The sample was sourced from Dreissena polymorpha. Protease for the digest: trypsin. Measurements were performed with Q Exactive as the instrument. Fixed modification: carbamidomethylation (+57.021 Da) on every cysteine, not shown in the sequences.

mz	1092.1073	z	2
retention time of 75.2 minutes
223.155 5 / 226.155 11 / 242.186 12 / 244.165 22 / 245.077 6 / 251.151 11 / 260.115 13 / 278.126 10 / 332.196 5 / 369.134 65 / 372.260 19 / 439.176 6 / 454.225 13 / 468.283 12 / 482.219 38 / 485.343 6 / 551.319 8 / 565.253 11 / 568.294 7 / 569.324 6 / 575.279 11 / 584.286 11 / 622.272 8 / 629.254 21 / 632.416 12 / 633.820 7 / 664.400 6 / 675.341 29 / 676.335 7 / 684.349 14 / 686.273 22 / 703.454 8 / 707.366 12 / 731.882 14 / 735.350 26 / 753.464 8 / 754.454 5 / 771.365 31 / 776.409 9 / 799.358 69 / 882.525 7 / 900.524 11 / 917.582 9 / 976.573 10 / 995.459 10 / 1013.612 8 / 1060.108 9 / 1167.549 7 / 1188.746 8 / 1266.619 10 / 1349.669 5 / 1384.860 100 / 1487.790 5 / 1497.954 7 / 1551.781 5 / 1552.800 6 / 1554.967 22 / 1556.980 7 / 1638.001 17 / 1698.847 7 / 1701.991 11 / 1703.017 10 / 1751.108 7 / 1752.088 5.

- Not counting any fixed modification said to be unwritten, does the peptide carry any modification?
  Yes, the peptide has oxidation on M5.

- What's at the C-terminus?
  Lysine [K].

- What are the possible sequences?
  ACHLM(+15.99)GLPVTAVTLAFLKPK (prob. 0.99)

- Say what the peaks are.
  1384.860 [y13] | 799.358 [b7] | 369.134 [b3] | 482.219 [b4] | 771.365 [a7] | 675.341 [b13-H2O++] | 686.273 [b6] | 244.165 [y2] | 1554.967 [y15] | 629.254 [b5] | 372.260 [y3] | 1638.001 [y16-CH4SO] | 731.882 [b14-H2O++] | 684.349 [b13++] | 454.225 [a4] | 468.283 [int PVTAV] | 242.186 [int LK] | 632.416 [y5] | 565.253 [b5-CH4SO] | 251.151 [int HL] | 1701.991 [y16] | 584.286 [b11++] | 226.155 [y2-H2O] | 575.279 [b11-H2O++] | 1266.619 [b12] | 976.573 [y18++] | 776.409 [b15++] | 1060.108 [precursor-CH4SO++] | 917.582 [y8] | 1188.746 [y11] | 703.454 [y6] | 622.272 [b6-CH4SO] | 633.820 [b12++] | 1167.549 [b11] | 1698.847 [b16] | 1497.954 [y14] | 485.343 [y4] | 1551.781 [b15] | 223.155 [int HL-CO] | 332.196 [int LAF] | 1349.669 [b13-H2O]

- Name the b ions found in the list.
  b3, b4, b5, b6, b7, b11, b12, b13, b15 and b16.

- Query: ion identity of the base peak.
  mz=1384.860; ion=y13; description=the last 13 residues (PVTAVTLAFLKPK), charge 1+

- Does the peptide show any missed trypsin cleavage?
  No missed sites.